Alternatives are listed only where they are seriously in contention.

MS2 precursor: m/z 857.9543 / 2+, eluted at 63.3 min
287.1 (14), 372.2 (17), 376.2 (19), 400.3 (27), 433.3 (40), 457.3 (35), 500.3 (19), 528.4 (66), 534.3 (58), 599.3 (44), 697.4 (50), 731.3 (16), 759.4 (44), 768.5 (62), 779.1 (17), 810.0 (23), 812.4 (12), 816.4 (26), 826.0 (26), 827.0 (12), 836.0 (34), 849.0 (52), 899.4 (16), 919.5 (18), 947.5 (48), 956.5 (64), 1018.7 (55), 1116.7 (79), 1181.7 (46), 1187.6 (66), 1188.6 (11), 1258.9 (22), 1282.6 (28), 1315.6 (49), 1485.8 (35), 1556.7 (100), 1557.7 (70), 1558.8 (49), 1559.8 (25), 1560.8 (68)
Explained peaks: 287.1 b1, 372.2 a2, 376.2 y1, 400.3 b2, 433.3 y2, 457.3 b3, 500.3 a4, 528.4 b4, 534.3 y3, 599.3 b5, 697.4 y4, 759.4 b6, 768.5 y5, 816.4 b7, 849.0 precursor-H2O++, 899.4 y6, 919.5 a8, 947.5 b8, 956.5 y7, 1116.7 y8, 1181.7 b10, 1187.6 y9, 1188.6 y9 iso1, 1282.6 b11, 1315.6 y11
Assignment: [TMT6plex]-GLGAAC[Carbamidomethyl]GMAYTGK[TMT6plex]
Confidence: confident, 99%
PTMs: a TMT 6/10/11-plex tag on the N-terminus, carbamidomethylation on C6 and a TMT 6/10/11-plex tag on K13 | Chemical formula: C68[13C]8H125N17[15N]2O21S2 | From protein: Transketolase (TKT, P29401) | Location: 128-140 | Taxon: Homo sapiens | Precursor neutral mass: 1713.894 Da | Specificity: one end was not made by the enzyme | Residues whose order the peaks leave open: none

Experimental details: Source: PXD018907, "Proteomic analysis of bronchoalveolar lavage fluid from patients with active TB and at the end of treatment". The sample analysed here came from Homo sapiens. Experimental condition: material: bronchoalveolar lavage fluid supernatant; mixed groups: active TB pretreatment and end of treatment in one TMT set; extract: albumin and IgG depleted, C18 StageTip fractionated peptides; fraction: fraction 7. Proteins were proteolysed with trypsin. Measured on Orbitrap Fusion Lumos (CID). Expect fragment mass errors of up to 0.5 m/z.